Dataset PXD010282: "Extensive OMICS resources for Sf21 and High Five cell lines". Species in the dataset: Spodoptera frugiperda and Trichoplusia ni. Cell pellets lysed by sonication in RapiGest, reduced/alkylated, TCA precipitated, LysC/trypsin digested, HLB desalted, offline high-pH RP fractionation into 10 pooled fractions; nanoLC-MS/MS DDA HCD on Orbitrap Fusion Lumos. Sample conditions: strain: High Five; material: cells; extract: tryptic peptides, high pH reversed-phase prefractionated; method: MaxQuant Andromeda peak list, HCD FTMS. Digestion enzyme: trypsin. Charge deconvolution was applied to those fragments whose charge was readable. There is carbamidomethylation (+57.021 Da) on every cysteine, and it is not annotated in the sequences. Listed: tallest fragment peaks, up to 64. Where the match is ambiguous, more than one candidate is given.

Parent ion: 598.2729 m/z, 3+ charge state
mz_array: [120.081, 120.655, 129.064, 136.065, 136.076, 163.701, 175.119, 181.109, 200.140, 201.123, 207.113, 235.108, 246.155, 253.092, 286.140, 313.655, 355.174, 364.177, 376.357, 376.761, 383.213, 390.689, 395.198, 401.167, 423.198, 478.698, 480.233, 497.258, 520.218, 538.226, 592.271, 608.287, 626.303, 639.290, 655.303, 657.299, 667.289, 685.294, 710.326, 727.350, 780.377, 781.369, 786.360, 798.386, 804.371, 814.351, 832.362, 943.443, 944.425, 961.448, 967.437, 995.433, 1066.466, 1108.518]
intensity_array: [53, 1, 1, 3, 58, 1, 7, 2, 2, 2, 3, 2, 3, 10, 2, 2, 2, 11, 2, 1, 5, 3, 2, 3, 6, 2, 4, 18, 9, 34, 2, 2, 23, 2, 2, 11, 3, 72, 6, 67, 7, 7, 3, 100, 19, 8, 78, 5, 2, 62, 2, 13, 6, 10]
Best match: HDGLDFFYATENHAR (0.99)
Modified residues: none
Formula: C80H109N23O25
Error: +0.2 ppm
Matched intensity: 96%
Cleavages seen: 12 of 14
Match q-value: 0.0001
Species: Trichoplusia ni
Precursor neutral mass: 1791.797 Da
Assigned peaks: y1 (175.119); y2 (246.155); y3 (383.213); y4 (497.258); y5 (626.303); y5++ (313.655); y6 (727.350); y6++ (364.177); y7 (798.386); y8 (961.448); y9 (1108.518); b2 (253.092); b4 (423.198); b5 (538.226); b6 (685.294); b7 (832.362); b8 (995.433); b9 (1066.466); y4-NH3 (480.233); y5-H2O (608.287); y6-NH3 (710.326); y6-H2O++ (355.174); y7-H2O (780.377); y7-H2O++ (390.689); y8-H2O (943.443); y8-NH3 (944.425); b5-H2O (520.218); b6-H2O (667.289); b7-H2O (814.351); a6 (657.299); a7 (804.371); a8 (967.437); precursor-H2O+++ (592.271); int. YA-CO (207.113); int. YA (235.108); int. DGL (286.140); int. DGLD (401.167); F immonium (120.081); Y immonium (136.076)